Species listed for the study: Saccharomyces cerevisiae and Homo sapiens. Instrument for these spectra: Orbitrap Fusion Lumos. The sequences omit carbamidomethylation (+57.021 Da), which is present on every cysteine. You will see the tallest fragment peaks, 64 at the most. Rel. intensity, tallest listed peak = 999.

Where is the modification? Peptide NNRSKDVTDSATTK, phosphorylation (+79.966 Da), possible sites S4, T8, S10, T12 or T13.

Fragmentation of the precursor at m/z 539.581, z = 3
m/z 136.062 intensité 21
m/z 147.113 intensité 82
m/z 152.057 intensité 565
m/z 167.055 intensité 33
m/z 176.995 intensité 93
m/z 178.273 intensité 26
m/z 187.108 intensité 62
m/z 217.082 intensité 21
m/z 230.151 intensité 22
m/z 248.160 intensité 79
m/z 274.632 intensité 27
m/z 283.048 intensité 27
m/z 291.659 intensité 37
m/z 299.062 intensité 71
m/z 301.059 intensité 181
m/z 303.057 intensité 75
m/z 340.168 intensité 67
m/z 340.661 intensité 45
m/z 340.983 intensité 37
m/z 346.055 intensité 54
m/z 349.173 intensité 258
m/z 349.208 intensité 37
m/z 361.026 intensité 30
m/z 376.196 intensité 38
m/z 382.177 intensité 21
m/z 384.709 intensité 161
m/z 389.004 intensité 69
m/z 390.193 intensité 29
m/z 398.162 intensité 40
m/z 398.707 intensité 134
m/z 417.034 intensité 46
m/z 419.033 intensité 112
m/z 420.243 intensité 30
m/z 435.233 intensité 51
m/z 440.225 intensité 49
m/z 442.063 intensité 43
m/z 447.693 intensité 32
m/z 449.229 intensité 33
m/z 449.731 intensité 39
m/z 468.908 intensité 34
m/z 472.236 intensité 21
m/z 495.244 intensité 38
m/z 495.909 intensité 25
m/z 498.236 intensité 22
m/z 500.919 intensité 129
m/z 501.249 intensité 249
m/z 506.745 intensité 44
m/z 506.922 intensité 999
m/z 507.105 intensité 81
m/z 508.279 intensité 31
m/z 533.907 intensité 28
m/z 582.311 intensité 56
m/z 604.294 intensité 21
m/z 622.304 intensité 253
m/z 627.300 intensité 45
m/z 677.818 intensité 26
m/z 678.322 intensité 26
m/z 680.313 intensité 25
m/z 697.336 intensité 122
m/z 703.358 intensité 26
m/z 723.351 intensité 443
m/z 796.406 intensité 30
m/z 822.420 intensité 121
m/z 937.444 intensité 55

The site is S4: NNRS(+79.97)KDVTDSATTK. On the basis of y7 at 723.351, y8 at 822.420 and y9 at 937.444, the site that fits is S4, not T8. The fragment evidence, y6 at 622.304, y7 at 723.351 and y8 at 822.420, agrees with S4 but not with S10. With the modification on S4 there is a fit to y6 at 622.304, y7 at 723.351 and y8 at 822.420; with it on T12 there is not.

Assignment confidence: confident
Ion assignments:
ion	m/z
y1	147.11
int(TD)	217.08
y2-H2O	230.15
y2	248.16
b5-H3PO4²⁺	291.66
b6-H3PO4²⁺	349.17
y3	349.21
b6²⁺	398.16
b7-H3PO4²⁺	398.71
y4	420.24
b7²⁺	447.69
b8-H3PO4²⁺	449.23
b9-H3PO4²⁺	506.75
precursor-H3PO4³⁺	506.92
precursor-NH3³⁺	533.91
b5-H3PO4	582.31
y6-H2O	604.29
y6	622.30
b6-H3PO4	697.34
y7	723.35
b7-H3PO4	796.41
y8	822.42
y9	937.44